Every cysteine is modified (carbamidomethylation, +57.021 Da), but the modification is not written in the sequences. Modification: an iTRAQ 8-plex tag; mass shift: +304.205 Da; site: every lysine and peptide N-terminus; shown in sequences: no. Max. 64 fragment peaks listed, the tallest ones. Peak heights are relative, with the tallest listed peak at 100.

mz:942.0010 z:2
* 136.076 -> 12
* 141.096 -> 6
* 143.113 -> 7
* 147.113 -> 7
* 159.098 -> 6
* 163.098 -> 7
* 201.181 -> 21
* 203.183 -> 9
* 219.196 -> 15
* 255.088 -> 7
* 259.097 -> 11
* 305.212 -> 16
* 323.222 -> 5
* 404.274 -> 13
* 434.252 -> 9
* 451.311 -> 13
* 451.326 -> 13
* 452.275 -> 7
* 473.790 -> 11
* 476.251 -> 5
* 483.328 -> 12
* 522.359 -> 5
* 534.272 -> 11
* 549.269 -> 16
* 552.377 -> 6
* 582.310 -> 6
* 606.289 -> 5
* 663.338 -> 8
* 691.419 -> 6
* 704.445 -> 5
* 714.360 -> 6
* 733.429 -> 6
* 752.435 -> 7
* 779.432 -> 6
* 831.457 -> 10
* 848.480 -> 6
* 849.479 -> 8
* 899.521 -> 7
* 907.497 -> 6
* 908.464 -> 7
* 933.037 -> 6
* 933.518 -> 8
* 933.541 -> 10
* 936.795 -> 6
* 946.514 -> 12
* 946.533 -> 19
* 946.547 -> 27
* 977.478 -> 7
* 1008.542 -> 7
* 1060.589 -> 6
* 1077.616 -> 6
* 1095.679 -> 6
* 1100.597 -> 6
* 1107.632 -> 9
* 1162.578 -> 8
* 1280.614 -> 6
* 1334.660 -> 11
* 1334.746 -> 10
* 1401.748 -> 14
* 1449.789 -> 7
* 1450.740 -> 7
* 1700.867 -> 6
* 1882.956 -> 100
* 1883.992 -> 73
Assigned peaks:
m/z 136.076: Y immonium
m/z 305.212: tag ion
m/z 434.252: b1
m/z 663.338: b3
m/z 779.432: y6
m/z 907.497: y7
m/z 1008.542: y8
m/z 1107.632: y9
m/z 1334.746: y11
m/z 1449.789: y12
Possible sequences:
1. EDNIVTQTYLNLR	0.90
Calculated mass: 1882.0103 Da; Error: -12.1 ppm; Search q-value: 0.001; Measured neutral mass: 1881.987 Da; Stretches of unproven order: T8-R13

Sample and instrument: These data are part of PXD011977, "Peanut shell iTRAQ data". The sample under study is from Arachis hypogaea. Conditions of this sample: run type: fraction series; material: shell; extract: high-pH reversed-phase peptide fraction; itraq channels: mixed treatment conditions. Digestion was done with trypsin. Source instrument: TripleTOF 5600.